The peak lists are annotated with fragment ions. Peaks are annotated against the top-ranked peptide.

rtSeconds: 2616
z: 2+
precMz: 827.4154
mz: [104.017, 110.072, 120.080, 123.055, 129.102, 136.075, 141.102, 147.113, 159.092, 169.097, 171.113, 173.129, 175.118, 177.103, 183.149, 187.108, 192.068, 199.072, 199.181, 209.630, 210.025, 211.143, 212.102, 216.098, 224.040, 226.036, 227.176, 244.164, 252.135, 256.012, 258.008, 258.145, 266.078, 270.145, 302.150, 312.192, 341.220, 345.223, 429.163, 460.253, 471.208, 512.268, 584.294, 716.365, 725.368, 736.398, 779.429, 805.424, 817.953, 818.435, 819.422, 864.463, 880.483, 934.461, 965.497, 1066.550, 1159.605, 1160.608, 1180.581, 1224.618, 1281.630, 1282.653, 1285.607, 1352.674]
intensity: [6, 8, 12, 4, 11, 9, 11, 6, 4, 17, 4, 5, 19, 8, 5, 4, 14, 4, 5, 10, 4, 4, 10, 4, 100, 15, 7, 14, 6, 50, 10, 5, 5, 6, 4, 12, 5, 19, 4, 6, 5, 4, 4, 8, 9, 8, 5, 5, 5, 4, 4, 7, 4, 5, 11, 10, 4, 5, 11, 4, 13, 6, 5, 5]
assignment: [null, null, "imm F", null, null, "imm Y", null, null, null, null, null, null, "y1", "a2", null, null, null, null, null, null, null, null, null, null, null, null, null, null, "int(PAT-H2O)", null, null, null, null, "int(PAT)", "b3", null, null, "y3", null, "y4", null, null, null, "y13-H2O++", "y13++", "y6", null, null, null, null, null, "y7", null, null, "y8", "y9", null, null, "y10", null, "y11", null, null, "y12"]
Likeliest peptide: GFPATNTTQYLDGLR
Estimated probability: 99%
Mods: none; Molecular formula: C73H112N20O24; Calculated monoisotopic mass: 1652.8158 Da; Precursor error: +0.2 ppm; Share of listed intensity explained: 28%; Backbone bonds with an ion: 11 of 14; Neutral mass: 1652.816 Da

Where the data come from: Protease used: trypsin. Analysis was carried out on Q Exactive HF.